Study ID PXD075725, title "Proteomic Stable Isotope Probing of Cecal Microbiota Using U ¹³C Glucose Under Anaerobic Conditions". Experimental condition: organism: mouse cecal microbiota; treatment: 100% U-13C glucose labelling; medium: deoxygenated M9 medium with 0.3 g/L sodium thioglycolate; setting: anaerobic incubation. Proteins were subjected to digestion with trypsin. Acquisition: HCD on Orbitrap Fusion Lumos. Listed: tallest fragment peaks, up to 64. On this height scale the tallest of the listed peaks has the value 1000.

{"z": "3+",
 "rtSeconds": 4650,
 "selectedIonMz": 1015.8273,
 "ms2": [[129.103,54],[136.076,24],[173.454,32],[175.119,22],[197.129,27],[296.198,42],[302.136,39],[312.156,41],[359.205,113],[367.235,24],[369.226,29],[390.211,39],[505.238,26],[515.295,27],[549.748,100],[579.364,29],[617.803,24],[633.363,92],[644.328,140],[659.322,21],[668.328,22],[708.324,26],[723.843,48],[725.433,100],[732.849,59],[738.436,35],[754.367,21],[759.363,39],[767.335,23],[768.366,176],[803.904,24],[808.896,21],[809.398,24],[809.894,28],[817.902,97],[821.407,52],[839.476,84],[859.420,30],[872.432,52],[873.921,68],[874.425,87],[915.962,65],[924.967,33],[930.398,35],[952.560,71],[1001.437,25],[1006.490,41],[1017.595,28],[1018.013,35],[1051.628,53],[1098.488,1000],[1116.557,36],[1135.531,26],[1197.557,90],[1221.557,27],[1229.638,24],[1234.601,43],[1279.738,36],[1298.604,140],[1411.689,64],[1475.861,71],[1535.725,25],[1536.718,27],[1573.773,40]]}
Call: KTAEDYLGQEVTEAVITVPAYFDDSQR - 99%
Modifications: none
Molecular formula: C134H205N33O48
Intensity explained: 62%
Backbone bonds with an ion: 18 of 26
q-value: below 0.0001
Residues the ladder does not order: K1-Y6, G8-Q9, F22-D23, S25-Q26
Ions assigned:
- y1, 175.119
- y3, 390.211
- y4, 505.238
- y6, 767.335
- y7, 930.398
- y8, 1001.437
- y9, 1098.488
- y9++, 549.748
- y10, 1197.557
- y11, 1298.604
- y12, 1411.689
- b6, 708.324
- b7, 821.407
- b9, 1006.490
- b10, 1135.531
- b11, 1234.601
- b11++, 617.803
- b12++, 668.328
- b13++, 732.849
- b14, 1535.725
- b14++, 768.366
- b15++, 817.902
- b17++, 924.967
- b12-H2O++, 659.322
- b13-H2O++, 723.843
- b14-H2O++, 759.363
- b15-H2O++, 808.896
- b17-H2O++, 915.962
- internal VP, 197.129
- internal TAE, 302.136
- immonium Y, 136.076
- b15-H2O++ M+1, 809.398
- b15-H2O++ M+2, 809.894
- b14 M+1, 1536.718